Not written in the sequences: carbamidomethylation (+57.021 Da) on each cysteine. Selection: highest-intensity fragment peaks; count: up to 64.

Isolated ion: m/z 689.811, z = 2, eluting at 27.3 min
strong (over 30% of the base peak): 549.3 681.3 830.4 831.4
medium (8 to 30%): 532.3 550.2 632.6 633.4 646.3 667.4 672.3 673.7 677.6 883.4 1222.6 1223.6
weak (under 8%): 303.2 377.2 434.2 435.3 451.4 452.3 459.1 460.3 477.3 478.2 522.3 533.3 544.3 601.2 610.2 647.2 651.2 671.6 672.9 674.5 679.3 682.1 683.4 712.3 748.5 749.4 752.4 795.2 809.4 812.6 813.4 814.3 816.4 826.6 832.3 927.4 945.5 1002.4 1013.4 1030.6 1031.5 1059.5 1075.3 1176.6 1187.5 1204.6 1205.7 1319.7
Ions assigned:
* 549.3 = b5
* 830.4 = y8
* 831.4 = y8 isotope
* 681.3 = p-H2O++
* 532.3 = b5-NH3
* 550.2 = b5 isotope
* 1222.6 = y12
* 667.4 = y7
* 1223.6 = y12 isotope
* 883.4 = b9
* 1030.6 = b10
* 533.3 = b5-NH3 isotope
* 1059.5 = y11
* 927.4 = y9-H2O
* 712.3 = b6
* 1187.5 = b12-NH3
* 809.4 = b8-NH3
* 377.2 = b3
* 303.2 = b2-NH3
* 945.5 = y9
* 434.2 = b4
* 1013.4 = b10-NH3
* 752.4 = b7-NH3
* 610.2 = y6
Sequence: RYGGDYGGGFSSR [99%]
Mods: none | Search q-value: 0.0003 | Organism: Mus musculus | Neutral mass: 1377.607 Da | Order taken from the database: S11-R13

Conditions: Sample from Mus musculus. Recorded for this sample: treatment: pulsed SILAC heavy lysine diet. The protease used was trypsin. Which fragmentation method? CID. MS2 resolution: low (0.5 m/z tolerance).